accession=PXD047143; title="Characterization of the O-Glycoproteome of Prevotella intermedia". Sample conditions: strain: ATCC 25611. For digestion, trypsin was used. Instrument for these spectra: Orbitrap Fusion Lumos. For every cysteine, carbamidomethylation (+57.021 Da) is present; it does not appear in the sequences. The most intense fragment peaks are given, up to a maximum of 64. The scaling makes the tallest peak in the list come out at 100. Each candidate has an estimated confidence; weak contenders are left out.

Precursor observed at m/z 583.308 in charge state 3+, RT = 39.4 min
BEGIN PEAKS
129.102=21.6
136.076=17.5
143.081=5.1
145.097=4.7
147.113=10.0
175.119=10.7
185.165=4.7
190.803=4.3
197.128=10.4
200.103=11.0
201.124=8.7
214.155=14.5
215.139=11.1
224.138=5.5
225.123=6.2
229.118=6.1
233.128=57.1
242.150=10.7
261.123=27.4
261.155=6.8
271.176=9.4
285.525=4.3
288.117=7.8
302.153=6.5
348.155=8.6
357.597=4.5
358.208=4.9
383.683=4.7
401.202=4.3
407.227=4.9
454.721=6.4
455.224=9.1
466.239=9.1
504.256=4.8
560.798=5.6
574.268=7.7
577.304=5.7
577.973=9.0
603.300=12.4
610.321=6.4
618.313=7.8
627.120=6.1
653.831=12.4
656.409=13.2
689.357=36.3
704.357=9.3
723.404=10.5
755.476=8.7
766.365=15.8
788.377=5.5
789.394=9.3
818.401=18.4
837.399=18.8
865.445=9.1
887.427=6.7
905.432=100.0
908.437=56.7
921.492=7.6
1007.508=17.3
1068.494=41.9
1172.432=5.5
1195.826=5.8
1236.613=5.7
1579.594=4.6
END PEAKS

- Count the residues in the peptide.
  15 residues long.

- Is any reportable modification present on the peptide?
  The answer is no.

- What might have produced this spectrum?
  QLVTADLVAAYHYQR (prob. 0.99)

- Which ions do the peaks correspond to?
  136.076 imm Y | 175.119 y1 | 214.155 a2 | 224.138 b2-H2O | 225.123 b2-NH3 | 242.150 b2 | 288.117 int(TAD) | 302.153 y4²⁺ | 383.683 y5²⁺ | 401.202 int(TADL) | 454.721 y7²⁺ | 466.239 y3 | 504.256 y8²⁺ | 560.798 y9²⁺ | 577.304 p-H2O³⁺ | 603.300 y4 | 610.321 b6-H2O | 618.313 y10²⁺ | 653.831 y11²⁺ | 704.357 y12²⁺ | 723.404 b7-H2O | 766.365 y5 | 837.399 y6 | 908.437 y7 | 1007.508 y8